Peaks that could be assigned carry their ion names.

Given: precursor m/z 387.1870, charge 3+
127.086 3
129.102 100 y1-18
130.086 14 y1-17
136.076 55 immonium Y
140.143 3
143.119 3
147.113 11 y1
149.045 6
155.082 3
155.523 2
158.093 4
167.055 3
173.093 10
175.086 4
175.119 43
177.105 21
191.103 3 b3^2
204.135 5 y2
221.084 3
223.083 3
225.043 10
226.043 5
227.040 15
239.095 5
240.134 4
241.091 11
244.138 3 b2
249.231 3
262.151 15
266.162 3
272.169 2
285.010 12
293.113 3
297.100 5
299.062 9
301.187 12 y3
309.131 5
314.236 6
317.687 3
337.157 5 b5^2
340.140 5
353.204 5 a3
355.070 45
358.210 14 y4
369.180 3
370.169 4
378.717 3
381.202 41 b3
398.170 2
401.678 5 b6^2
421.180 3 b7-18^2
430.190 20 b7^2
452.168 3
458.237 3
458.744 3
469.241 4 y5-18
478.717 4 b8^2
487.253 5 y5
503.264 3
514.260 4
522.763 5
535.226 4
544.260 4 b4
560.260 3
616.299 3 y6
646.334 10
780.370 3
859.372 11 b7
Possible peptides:
- RSHYEEGPGK, 99%
Formula: C49H74N16O17 | Intensity explained: 50% | Cleavages seen: 8 of 9 | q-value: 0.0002 | Measured neutral mass: 1158.539 Da | Order not shown by the fragments: R1-S2

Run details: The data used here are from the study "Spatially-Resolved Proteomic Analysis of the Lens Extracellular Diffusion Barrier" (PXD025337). The sample was prepared from Bos taurus. Experimental condition: material: lens cortex (laser capture microdissected). Protein cleavage by trypsin. Fragmentation: HCD; instrument: Q Exactive Plus.